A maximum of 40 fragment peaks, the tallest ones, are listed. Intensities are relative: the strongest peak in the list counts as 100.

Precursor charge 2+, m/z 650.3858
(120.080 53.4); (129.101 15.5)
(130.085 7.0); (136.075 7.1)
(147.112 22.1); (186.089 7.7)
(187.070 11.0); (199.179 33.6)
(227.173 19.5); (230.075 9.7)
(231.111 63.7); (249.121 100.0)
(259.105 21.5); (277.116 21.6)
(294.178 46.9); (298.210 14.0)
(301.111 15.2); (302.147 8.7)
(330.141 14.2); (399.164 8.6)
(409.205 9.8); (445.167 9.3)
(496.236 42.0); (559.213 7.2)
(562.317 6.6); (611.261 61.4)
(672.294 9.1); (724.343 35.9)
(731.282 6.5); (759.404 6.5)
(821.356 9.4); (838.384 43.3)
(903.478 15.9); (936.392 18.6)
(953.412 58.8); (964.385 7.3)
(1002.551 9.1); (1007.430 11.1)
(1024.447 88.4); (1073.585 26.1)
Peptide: IIAVNVQGITGSK (fairly high)
Formula: C57H102N16O18
Monoisotopic mass: 1298.7558 Da
Matched intensity: 17%
Bonds covered: 5 of 12
Precursor neutral mass: 1298.757 Da
Interpreted peaks: 129.101 -> y1-H2O, 130.085 -> y1-NH3, 147.112 -> y1, 199.179 -> a2, 227.173 -> b2, 298.210 -> b3, 562.317 -> y6, 903.478 -> y9, 1002.551 -> y10, 1073.585 -> y11

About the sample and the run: Digestion protease: trypsin. Instrument = Orbitrap Exploris 480; fragmentation = HCD.